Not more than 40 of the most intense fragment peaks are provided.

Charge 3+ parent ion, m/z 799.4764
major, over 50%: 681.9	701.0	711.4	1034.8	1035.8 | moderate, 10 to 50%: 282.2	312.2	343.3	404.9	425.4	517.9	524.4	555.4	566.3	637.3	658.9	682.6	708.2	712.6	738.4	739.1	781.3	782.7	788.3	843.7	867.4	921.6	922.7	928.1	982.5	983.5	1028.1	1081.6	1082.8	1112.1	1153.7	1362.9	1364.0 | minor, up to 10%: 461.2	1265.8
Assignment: (tmt)-LPN(deam)GVPLLPLAVDETLVLHR [fairly confident, 95%]
Mods: a TMT 6/10/11-plex tag on the N-terminus and deamidation on N3
Formula: C108[13C]4H187N26[15N]O30
From protein: Ribosomal protein L19 (PAPYR_10548, A0ABQ8U7J0)
Observed mass: 2395.407 Da
Fragment assignments:
312.2	y2
425.4	y3
524.4	y4
637.3	y5
982.5	y8
1081.6	y9
1265.8	y11
1362.9	y12
681.9	y12++
843.7	y15++
343.3	b1
555.4	b3
711.4	b5
404.9	b6++
517.9	b8++
708.2	b12++
1112.1	b19++
928.1	b16-H2O++
738.4	y6 or y13++
921.6	b7 or y17++
712.6	b5 isotope

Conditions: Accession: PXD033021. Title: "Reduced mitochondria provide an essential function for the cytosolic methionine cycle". The biological source of the sample is Paratrimastix pyriformis. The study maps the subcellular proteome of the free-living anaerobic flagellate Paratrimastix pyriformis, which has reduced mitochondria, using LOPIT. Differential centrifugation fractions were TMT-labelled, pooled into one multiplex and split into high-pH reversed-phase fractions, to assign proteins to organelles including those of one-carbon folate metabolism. Proteolysis: trypsin. Data were collected with CID fragmentation on Orbitrap Fusion. Fragment tolerance: 0.5 m/z.